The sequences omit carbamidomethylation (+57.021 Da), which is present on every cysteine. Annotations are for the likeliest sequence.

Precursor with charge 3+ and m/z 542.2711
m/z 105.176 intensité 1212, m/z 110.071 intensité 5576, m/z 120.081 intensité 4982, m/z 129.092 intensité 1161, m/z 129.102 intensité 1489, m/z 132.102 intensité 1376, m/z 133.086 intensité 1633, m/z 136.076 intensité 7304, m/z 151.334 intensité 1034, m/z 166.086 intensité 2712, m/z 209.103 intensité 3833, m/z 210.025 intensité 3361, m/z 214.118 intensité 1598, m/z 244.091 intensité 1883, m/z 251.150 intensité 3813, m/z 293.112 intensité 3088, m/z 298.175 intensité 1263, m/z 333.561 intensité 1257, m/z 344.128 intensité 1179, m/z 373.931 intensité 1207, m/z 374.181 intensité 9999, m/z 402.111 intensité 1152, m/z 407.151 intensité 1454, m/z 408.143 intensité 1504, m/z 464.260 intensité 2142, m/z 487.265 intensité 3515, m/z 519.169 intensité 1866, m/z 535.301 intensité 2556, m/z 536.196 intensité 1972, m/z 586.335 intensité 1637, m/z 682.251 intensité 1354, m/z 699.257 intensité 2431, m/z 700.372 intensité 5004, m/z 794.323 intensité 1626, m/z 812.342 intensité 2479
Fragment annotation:
m/z 166.09: y1 +F
m/z 374.18: y3 +HA
m/z 487.27: y4 +I
m/z 586.34: y5 +V
m/z 700.37: y6 +N
m/z 244.09: b2 +QD
m/z 407.15: b3 +Y
m/z 536.20: b4 +E
m/z 699.26: b5 +Y
m/z 812.34: b6 +L
m/z 519.17: b4-NH3
m/z 794.32: b6-H2O
m/z 209.10: int(HA)
m/z 214.12: int(NV)
m/z 251.15: int(IH)
m/z 293.11: int(YE)
m/z 464.26: int(NVIH)
m/z 110.07: imm(H)
m/z 120.08: imm(F)
m/z 136.08: imm(Y)
Putative peptide: QDYEYLINVIHAF
Certainty: high
Modifications: none
Molecular formula: C77H109N17O22
Error: -1.1 ppm
Cleavages seen: 10 of 12
Protein: Myelin proteolipid protein (PLP1, P60201)
Location: 56-68
Observed mass: 1623.791 Da

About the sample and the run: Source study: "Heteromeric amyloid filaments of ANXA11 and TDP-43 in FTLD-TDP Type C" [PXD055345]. Organism: Homo sapiens. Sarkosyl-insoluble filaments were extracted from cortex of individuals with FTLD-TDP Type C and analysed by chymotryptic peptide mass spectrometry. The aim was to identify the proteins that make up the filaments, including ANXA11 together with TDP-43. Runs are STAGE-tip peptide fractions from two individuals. The sample: material: prefrontal cortex, sarkosyl-insoluble filament extract; clinical group: FTLD-TDP type C; extract: sarkosyl-insoluble, chymotrypsin digest; fraction: 1. Proteolysis: chymotrypsin. Which instrument and fragmentation? Q Exactive Plus and HCD.